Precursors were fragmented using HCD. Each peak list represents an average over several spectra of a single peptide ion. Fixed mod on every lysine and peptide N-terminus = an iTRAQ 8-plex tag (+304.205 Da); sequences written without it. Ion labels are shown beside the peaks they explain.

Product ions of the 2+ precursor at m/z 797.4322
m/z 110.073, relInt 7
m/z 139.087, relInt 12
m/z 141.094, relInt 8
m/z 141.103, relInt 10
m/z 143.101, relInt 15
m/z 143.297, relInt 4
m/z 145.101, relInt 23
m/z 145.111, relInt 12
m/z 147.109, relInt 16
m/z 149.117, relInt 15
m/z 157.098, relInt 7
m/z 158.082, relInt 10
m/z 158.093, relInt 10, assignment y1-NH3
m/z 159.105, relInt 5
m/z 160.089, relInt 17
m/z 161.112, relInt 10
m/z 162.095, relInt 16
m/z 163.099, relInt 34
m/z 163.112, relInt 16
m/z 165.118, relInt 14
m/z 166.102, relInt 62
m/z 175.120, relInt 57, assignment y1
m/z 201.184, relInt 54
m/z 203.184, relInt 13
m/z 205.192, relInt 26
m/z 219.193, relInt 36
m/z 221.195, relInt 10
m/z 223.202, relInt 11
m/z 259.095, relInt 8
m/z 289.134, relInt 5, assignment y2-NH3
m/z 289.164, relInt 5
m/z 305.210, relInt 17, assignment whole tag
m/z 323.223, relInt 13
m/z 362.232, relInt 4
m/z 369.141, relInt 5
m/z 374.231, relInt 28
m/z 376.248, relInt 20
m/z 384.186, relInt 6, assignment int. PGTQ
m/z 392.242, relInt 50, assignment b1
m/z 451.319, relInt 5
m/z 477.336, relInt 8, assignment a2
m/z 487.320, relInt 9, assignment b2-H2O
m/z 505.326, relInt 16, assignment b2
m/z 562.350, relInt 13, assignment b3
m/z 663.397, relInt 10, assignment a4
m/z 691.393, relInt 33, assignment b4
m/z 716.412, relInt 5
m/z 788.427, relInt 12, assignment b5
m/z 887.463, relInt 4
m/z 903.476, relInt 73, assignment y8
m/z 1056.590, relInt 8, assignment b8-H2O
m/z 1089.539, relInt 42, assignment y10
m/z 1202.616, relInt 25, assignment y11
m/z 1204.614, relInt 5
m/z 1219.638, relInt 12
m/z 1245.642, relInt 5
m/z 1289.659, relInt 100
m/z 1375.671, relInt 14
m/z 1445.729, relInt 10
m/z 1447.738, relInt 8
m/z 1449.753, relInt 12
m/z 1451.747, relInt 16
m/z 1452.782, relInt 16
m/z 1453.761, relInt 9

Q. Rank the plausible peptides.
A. SIGEPGTQLTMR
Reliability: 99%

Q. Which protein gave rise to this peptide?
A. DNA-directed RNA polymerase subunit beta' (rpoC, P0A8T7), residues 922 to 933.

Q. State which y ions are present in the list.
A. y1, y8, y10 and y11.